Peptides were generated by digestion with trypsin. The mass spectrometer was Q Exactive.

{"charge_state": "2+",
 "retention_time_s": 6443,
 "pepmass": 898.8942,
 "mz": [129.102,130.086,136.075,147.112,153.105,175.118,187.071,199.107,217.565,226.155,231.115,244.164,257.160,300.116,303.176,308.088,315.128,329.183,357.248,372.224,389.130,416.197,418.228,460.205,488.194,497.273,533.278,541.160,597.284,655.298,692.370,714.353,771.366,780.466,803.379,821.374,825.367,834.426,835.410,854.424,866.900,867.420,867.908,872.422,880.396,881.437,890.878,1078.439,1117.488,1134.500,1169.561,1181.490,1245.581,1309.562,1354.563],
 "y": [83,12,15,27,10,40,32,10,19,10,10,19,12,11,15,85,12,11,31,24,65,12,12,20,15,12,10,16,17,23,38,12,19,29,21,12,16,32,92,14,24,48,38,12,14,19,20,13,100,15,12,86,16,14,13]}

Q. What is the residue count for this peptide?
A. 15 residues.

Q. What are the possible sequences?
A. DASDVKPENEDFM[Oxidation]QR (prob. 99%)

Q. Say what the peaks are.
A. 175.12 -> y1; 303.18 -> y2; 597.28 -> y4; 1181.49 -> y9; 1309.56 -> y10; 655.30 -> y10++; 187.07 -> b2; 389.13 -> b4; 488.19 -> b5; 533.28 -> y4-CH4SO; 1117.49 -> y9-CH4SO; 1245.58 -> y10-CH4SO; 825.37 -> b8-NH3; 460.21 -> a5

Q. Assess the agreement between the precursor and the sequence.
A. The calculated m/z equals 898.8914; accordingly, the error equals +3.1 ppm.

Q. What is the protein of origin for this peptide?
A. Uncharacterized protein isoform X1 (itih3b.2, A0A8M6Z906), residues 520 to 534.